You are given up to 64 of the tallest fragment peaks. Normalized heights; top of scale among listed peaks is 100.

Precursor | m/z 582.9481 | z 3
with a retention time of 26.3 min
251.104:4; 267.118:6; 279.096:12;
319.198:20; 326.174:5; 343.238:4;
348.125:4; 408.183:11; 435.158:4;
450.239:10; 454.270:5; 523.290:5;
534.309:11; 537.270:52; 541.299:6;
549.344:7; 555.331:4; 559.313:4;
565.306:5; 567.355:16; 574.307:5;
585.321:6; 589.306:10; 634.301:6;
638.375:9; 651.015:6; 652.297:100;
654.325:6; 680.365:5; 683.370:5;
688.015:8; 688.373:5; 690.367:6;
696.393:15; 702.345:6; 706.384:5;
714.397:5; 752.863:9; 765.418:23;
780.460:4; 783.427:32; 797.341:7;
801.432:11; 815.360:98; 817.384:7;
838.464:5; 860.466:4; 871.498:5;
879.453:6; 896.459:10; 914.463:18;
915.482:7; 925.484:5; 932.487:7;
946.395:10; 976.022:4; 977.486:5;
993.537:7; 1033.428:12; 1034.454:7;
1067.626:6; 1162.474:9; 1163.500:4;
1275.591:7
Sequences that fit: {"ELTKIESMYDSMTAK": "99%"}
Modifications: none; Mass error: +0.5 ppm; Bonds covered: 9 of 14; Protein match: Signal recognition particle protein (ffh, A0AAE6G2Y4); Position in protein: 378-392; Species: Myxococcus xanthus; Measured neutral mass: 1745.822 Da
Fragment annotation: {"y3": 319.20, "y4": 450.24, "y5": 537.27, "y6": 652.30, "y7": 815.36, "y7^2": 408.18, "y8": 946.40, "y9": 1033.43, "y10": 1162.47, "y13^2": 752.86, "b6": 714.40, "b7": 801.43, "b8": 932.49, "y7-H2O": 797.34, "b3-H2O": 326.17, "b4-H2O": 454.27, "b5-H2O": 567.36, "b6-H2O": 696.39, "b7-H2O": 783.43, "b8-H2O": 914.46, "internal YD-CO": 251.10, "internal YD": 279.10, "internal ESM": 348.13}

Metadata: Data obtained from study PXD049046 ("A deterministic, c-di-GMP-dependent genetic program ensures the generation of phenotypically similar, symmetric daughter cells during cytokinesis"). Organism of origin: Myxococcus xanthus. Sample conditions: material: cells; treatment: biotin 100 µM and cephalexin 35 µg/ml; time: 4 h; medium: 1% CTT liquid medium; extract: streptavidin enrichment of biotinylated proteins, on-bead tryptic digest. Enzymatic digestion was performed using trypsin. Instrument used: Orbitrap Exploris 480. Fragmentation used: HCD.